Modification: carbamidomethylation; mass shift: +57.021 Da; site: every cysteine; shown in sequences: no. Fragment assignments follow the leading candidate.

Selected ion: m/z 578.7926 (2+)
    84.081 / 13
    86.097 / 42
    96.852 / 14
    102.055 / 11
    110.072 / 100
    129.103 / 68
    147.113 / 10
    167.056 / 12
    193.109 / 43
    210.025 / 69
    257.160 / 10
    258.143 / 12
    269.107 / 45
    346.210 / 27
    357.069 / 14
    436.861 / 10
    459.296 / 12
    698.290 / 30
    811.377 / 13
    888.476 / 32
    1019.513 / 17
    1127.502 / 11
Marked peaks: 84.081: immonium K-NH3 | 86.097: immonium L/I | 102.055: immonium E | 110.072: immonium H | 129.103: y1-H2O | 147.113: y1 | 257.160: y2-H2O | 258.143: y2-NH3 | 269.107: b2 | 346.210: y3 | 459.296: y4 | 698.290: b7 | 811.377: b8 | 888.476: y9 | 1019.513: y10
Putative IDs:
#1 HMESAAALAQK (confidence 99%)
Modified residues: none
Precursor mass error: +0.0 ppm
Intensity explained: 72%
Observed mass: 1155.571 Da
Order taken from the database: E3-A7, A9-Q10

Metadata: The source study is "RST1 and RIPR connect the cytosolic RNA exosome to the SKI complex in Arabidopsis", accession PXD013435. The analysed material came from Arabidopsis thaliana. Sample conditions: strain: Col-0; material: flower buds. Proteins were digested with trypsin. What were the spectra measured on? Q Exactive.